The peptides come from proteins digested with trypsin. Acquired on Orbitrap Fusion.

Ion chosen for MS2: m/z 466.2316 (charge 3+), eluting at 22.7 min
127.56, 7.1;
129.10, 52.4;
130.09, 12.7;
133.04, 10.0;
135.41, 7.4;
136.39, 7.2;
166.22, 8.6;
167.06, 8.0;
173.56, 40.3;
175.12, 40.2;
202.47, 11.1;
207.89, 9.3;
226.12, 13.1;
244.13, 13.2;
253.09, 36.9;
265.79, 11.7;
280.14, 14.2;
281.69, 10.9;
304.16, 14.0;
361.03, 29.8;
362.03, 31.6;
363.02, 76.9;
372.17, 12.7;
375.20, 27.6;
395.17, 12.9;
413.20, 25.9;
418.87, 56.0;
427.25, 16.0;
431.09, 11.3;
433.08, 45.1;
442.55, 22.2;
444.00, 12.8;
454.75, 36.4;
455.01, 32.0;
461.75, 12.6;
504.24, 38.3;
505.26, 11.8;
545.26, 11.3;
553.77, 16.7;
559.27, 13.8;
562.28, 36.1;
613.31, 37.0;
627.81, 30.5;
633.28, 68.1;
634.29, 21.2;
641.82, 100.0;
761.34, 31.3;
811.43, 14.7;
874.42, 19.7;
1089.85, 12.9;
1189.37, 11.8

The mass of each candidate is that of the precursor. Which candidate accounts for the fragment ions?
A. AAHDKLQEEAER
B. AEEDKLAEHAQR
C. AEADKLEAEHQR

A = AAHDKLQEEAER. Compare the matched b and y ions: 11 for A, 1 for B and 1 for C.

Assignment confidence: 99%
Peak labels:
  175.12 y1
  280.14 b3
  304.16 y2
  372.17 y6-H2O 2+
  375.20 y3
  395.17 b4
  418.87 y10 3+
  442.55 y11 3+
  504.24 y4
  559.27 y9 2+
  627.81 y10 2+
  633.28 y5
  761.34 y6
  874.42 y7